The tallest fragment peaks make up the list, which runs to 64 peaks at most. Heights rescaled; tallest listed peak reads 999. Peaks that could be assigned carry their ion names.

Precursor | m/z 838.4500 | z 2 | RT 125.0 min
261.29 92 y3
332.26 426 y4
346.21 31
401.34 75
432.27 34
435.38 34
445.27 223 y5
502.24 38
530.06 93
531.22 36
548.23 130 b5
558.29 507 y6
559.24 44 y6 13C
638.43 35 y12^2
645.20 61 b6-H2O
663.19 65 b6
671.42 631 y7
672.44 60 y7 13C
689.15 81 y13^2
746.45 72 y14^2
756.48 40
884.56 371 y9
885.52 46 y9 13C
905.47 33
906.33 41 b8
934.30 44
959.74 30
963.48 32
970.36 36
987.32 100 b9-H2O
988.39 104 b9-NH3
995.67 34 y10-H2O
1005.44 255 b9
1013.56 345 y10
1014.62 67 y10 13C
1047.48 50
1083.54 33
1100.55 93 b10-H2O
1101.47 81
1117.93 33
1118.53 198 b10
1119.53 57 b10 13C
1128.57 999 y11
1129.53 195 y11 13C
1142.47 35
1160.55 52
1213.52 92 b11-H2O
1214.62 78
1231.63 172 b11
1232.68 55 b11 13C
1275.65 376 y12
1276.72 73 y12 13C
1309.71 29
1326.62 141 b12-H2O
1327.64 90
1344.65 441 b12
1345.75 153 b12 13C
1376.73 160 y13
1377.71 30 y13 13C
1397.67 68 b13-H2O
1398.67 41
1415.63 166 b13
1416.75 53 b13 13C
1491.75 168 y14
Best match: ALDTFDENVILIAGGK
Estimated probability: 99%
Modifications: none; Theoretical neutral mass: 1674.8829 Da; Precursor mass error: +1.5 ppm; Share of listed intensity explained: 87%; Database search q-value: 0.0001; Protein match: UDP-N-acetylmuramoylalanine--D-glutamate ligase (murD, Q6MIF8); Residues: 354-369; Organism: Bdellovibrio bacteriovorus; Precursor neutral mass: 1674.885 Da

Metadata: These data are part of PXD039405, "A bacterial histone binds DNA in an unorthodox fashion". The sample: organism: Bdellovibrio bacteriovorus; material: cells; extract: sucrose gradient top fraction (soluble cytosolic proteins); method: LTQ Orbitrap Velos, CID, 120 min stepped gradient. Protein cleavage by trypsin. Fragmentation by CID. The fragment scans are low resolution (about ±0.5 m/z).